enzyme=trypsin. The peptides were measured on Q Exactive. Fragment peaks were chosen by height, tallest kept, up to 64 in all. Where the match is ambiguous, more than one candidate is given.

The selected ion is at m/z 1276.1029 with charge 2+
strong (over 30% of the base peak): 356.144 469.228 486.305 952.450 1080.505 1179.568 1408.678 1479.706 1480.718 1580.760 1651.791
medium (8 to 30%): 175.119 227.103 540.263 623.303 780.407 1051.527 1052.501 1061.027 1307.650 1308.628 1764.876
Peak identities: 175.119 y1 +R; 486.305 y4 +PIT; 780.407 y6 +YM; 952.450 y8 +GD; 1080.505 y9 +Q; 1179.568 y10 +V; 1307.650 y11 +Q; 1408.678 y12 +T; 1479.706 y13 +A; 1580.760 y14 +T; 1651.791 y15 +A; 1764.876 y16 +L; 1051.527 y19-18^2; 356.144 int(PEE); 469.228 int(PEEL); 540.263 int(PEELA); 1480.718 y13 iso1
Top candidate: AGDSTPEELATATQVQGDYMPITR - 99%
Modifications: none; Monoisotopic mass: 2550.1908 Da; Error: +0.2 ppm; Explained intensity: 88%; Cleavages seen: 12 of 23; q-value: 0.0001; Measured neutral mass: 2550.191 Da